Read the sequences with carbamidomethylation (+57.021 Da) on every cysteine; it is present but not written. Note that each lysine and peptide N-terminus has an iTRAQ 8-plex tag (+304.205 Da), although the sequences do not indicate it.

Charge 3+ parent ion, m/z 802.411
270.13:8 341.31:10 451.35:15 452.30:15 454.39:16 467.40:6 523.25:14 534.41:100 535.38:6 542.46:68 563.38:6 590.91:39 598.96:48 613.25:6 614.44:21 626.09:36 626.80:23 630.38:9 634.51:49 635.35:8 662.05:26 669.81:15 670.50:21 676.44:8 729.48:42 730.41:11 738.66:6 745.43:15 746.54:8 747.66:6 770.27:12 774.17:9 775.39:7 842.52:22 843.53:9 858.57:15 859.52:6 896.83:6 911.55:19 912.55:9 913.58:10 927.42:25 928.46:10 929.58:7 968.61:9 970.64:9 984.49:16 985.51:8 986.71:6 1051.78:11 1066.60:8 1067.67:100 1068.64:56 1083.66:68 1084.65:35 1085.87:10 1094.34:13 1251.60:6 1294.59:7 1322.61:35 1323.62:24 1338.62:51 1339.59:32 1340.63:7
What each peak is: 270.13 (b2^2), 451.35 (y1), 534.41 (y7^2), 598.96 (b8^2), 614.44 (y2), 634.51 (b9^2), 669.81 (b10^2), 729.48 (y3), 730.41 (y3 13C), 842.52 (y4), 843.53 (y4 13C), 913.58 (y5), 927.42 (b5), 928.46 (b5 13C), 970.64 (y6), 984.49 (b6), 985.51 (b6 13C), 1067.67 (y7), 1068.64 (y7 13C), 1338.62 (b10), 1339.59 (b10 13C)
Assignment: M[+31.9898]APYQGPDAAPGALDYK
Conf.: 80%
Measured neutral mass: 2404.211 Da

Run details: The material is from Rattus rattus. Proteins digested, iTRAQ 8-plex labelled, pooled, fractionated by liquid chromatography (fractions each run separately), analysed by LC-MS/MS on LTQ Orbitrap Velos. Recorded for this sample: material: INS-1E insulinoma cells; strain: INS-1E. Digestion protease: trypsin. Measured on LTQ Orbitrap Velos (CID). Fragment tolerance: 0.5 m/z.